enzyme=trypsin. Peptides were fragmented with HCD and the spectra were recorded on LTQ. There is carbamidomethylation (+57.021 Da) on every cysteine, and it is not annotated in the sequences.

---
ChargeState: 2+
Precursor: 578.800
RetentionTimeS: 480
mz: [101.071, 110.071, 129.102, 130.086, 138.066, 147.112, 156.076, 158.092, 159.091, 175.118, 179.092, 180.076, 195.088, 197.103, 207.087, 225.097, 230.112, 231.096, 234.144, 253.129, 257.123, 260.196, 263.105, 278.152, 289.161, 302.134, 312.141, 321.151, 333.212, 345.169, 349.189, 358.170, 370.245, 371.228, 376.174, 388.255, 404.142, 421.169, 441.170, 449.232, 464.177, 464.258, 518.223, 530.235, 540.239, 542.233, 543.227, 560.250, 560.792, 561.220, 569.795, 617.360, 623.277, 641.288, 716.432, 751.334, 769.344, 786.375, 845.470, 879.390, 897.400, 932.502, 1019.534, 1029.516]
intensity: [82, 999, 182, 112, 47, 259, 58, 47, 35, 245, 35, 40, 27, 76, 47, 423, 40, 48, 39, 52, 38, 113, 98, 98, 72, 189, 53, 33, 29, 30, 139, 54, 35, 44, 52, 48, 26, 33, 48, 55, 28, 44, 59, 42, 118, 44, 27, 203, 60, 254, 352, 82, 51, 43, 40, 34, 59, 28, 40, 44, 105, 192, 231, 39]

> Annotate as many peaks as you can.
147.112 is y1 +K, 260.196 is y2 +I, 388.255 is y3 +Q, 617.360 is y5 +TQ, 716.432 is y6 +V, 845.470 is y7 +E, 932.502 is y8 +S, 1019.534 is y9 +S, 225.097 is b2 +HS, 441.170 is b4 +SE, 540.239 is b5 +V, 641.288 is b6 +T, 321.151 is b6^2, 769.344 is b7 +Q, 897.400 is b8 +Q, 129.102 is y1-18, 130.086 is y1-17, 370.245 is y3-18, 371.228 is y3-17, 207.087 is b2-18, 623.277 is b6-18, 312.141 is b6-18^2, 751.334 is b7-18, 376.174 is b7-18^2, 879.390 is b8-18, 197.103 is a2, 569.795 is precursor-18^2, 230.112 is int TQ, 257.123 is int QQ, 358.170 is int TQQ, 101.071 is Q immonium, 110.071 is H immonium

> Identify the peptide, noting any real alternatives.
HSSEVTQQIK, 99%

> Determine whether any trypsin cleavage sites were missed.
The peptide contains none.

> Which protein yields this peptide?
FACT complex subunit SPT16 (SPT16, O82491), residues 634 to 643 (not unique: other genes encoding it, 2).

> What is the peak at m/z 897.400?
m/z 897.400 is labelled b8, which refers to the first 8 residues (HSSEVTQQ), charge 1+.